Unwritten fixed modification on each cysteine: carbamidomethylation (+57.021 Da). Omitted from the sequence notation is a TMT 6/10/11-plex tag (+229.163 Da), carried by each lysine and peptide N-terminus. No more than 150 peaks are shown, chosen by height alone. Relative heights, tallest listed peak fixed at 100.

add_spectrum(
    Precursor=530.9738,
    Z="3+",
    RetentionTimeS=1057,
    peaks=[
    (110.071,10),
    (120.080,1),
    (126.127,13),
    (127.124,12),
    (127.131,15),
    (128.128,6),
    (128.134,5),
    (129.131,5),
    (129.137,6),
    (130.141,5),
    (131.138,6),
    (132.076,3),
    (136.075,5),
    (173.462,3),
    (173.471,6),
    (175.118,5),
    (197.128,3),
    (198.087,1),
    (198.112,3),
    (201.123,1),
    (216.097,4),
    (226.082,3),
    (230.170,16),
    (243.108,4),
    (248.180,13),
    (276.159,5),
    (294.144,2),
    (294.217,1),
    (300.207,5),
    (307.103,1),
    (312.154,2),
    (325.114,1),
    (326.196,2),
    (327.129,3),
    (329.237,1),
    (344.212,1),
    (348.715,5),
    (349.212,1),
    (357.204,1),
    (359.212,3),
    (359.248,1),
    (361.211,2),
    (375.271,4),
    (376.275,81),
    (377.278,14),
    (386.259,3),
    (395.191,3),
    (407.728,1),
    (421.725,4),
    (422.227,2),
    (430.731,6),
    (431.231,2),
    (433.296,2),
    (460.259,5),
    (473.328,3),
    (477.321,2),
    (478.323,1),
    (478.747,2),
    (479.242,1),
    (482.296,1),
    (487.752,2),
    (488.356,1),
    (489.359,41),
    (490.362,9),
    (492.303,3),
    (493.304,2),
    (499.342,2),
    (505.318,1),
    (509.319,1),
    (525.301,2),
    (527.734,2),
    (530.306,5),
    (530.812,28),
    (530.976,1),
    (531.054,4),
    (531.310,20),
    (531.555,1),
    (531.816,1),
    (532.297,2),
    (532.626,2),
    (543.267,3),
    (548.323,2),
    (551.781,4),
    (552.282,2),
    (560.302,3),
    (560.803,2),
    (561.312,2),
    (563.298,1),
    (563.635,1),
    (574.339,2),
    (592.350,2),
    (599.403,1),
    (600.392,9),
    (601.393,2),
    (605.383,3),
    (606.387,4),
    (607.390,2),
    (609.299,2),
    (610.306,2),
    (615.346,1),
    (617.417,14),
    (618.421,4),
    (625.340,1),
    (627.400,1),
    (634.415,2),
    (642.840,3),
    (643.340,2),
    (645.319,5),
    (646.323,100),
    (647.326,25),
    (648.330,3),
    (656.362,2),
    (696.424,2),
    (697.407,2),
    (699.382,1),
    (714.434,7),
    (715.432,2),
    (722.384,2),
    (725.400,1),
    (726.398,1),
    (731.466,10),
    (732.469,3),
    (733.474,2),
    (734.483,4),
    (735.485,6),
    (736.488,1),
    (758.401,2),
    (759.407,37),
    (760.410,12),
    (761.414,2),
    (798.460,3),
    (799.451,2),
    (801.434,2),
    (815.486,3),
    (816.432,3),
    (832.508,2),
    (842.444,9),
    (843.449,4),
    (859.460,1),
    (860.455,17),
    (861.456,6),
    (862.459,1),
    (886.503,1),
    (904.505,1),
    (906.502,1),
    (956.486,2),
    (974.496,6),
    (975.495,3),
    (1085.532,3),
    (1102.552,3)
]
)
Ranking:
- ETADITNQIK (very strong)
PTMs: only the fixed ones
Formula: C63[13C]8H121N15[15N]2O23
Theoretical neutral mass: 1589.9030 Da
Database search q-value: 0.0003
Protein: DUF7143 domain-containing protein (CTHT_0019940, G0S373)
Location: 35-44
Ion assignments: reporter at 126.127 | reporter at 127.124 | reporter at 127.131 | reporter at 128.128 | reporter at 128.134 | reporter at 129.131 | reporter at 129.137 | reporter at 130.141 | reporter at 131.138 | internal TN-H2O at 198.087 | internal TN at 216.097 | tag ion at 230.170 | internal NQ at 243.108 | b1 at 359.212 | y1-NH3 at 359.248 | y1 at 376.275 | y1 iso1 at 377.278 | b2 at 460.259 | y2 at 489.359 | y2 iso1 at 490.362 | p-NH3^3 at 525.301 | p^3 at 530.976 | y3-H2O at 599.403 | y3-NH3 at 600.392 | y3-NH3 iso1 at 601.393 | y3 at 617.417 | y3 iso1 at 618.421 | b4 at 646.323 | b4 iso1 at 647.326 | b4 iso2 at 648.330 | y4-NH3 at 714.434 | y4-NH3 iso1 at 715.432 | y4 at 731.466 | y4 iso1 at 732.469 | y4 iso2 at 733.474 | b5 at 759.407 | b5 iso1 at 760.410 | b5 iso2 at 761.414 | y5-NH3 at 815.486 | y5 at 832.508 | b6-H2O at 842.444 | b6-H2O iso1 at 843.449 | b6 at 860.455 | b6 iso1 at 861.456 | b6 iso2 at 862.459 | b7-H2O at 956.486 | b7 at 974.496 | b7 iso1 at 975.495 | b8-NH3 at 1085.532 | b8 at 1102.552

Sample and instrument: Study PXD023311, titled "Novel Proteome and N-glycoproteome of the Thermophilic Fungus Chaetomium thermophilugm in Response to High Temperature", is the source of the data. The analysed material came from Thermochaetoides thermophila. Conditions of this sample: strain: CGMCC 3.17990; material: mycelium; medium: CCM medium; time: 3 days growth; temperature: 30, 50 and 55 °C mixed in one TMT set; fraction: 13. enzyme=trypsin. Acquired on Q Exactive Plus with HCD.